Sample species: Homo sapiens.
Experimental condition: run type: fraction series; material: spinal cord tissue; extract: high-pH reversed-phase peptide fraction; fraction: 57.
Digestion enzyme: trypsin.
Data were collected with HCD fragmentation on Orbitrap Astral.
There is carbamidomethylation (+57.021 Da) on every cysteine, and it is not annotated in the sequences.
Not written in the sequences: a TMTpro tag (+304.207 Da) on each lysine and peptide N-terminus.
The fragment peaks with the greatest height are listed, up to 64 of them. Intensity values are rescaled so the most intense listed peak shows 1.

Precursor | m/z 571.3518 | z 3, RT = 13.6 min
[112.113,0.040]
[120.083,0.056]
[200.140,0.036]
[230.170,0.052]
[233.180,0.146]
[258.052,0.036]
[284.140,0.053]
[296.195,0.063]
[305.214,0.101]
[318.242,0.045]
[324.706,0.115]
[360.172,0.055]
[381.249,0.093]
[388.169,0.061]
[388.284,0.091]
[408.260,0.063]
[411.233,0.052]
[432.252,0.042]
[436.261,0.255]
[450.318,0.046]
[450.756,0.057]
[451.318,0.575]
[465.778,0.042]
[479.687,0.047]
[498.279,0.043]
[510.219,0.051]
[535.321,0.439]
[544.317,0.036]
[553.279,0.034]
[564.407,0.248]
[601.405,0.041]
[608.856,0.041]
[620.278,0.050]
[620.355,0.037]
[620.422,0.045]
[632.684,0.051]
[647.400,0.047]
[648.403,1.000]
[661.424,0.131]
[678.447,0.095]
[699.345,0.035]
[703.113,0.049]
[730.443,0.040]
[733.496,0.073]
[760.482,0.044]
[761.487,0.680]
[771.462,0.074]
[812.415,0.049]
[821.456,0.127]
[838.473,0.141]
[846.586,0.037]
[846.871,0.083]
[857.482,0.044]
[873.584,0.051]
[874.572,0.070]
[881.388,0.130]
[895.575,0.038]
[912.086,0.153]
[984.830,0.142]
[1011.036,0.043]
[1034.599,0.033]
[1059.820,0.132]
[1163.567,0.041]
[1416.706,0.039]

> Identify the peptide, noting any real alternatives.
MVILLCNLK
P(correct): 0.99

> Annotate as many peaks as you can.
- cleaved tag, 305.214
- a_1, 408.260
- y_1, 451.318
- b_2, 535.321
- y_2, 564.407
- b_3, 648.403
- y_3-NH3, 661.424
- y_3, 678.447
- a_4, 733.496
- b_4, 761.487
- y_4-NH3, 821.456
- y_4, 838.473
- b_5, 874.572
- b_6, 1034.599

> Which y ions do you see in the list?
y1, y2, y3 and y4.

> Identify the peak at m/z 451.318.
It is y_1 at m/z 451.318: the last residue (K), charge 1+.